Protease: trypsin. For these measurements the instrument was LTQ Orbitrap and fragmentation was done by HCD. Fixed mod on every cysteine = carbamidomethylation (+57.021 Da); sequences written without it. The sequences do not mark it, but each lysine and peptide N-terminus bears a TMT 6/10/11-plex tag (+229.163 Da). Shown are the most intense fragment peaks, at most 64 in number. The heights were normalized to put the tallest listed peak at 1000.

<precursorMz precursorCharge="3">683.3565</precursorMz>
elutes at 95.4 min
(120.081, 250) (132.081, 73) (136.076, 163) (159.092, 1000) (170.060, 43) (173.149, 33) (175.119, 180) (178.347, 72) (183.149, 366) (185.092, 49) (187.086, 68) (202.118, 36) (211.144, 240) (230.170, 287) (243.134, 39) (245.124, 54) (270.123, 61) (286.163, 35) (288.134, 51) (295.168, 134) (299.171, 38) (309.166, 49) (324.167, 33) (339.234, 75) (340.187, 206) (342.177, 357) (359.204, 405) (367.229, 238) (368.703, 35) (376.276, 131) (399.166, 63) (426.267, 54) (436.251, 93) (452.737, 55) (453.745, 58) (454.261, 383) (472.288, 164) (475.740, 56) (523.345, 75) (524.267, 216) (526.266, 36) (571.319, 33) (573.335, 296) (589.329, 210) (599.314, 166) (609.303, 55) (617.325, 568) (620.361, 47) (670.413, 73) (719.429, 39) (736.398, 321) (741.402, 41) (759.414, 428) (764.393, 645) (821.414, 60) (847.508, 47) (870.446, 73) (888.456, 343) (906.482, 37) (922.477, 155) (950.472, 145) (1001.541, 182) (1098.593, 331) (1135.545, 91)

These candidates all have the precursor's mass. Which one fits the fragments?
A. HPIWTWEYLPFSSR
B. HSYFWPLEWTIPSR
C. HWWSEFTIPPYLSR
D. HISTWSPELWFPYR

B = HSYFWPLEWTIPSR. Matching b and y ions: 2 for A, 16 for B, 2 for C and 2 for D.

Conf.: near certain
Peak labels: 120.08 = F immonium, 136.08 = Y immonium, 159.09 = W immonium, 175.12 = y1, 183.15 = int(PL-CO), 185.09 = int(PS), 211.14 = int(PL), 230.17 = intact tag, 243.13 = int(LE), 245.12 = y2-NH3, 270.12 = int(WT-H2O), 288.13 = int(WT), 309.17 = b3^2, 339.23 = a1, 340.19 = int(PLE), 342.18 = y3-NH3, 359.20 = y3, 367.23 = b1, 426.27 = a2, 436.25 = b2-H2O, 454.26 = b2, 472.29 = y4, 475.74 = b5^2, 524.27 = b6^2, 526.27 = int(WPLE), 573.34 = y5, 589.33 = a3, 599.31 = b3-H2O, 617.33 = b3, 736.40 = a4, 741.40 = y6-H2O, 759.41 = y6, 764.39 = b4, 870.45 = y7-H2O, 888.46 = y7, 922.48 = a5, 950.47 = b5, 1001.54 = y8, 1098.59 = y9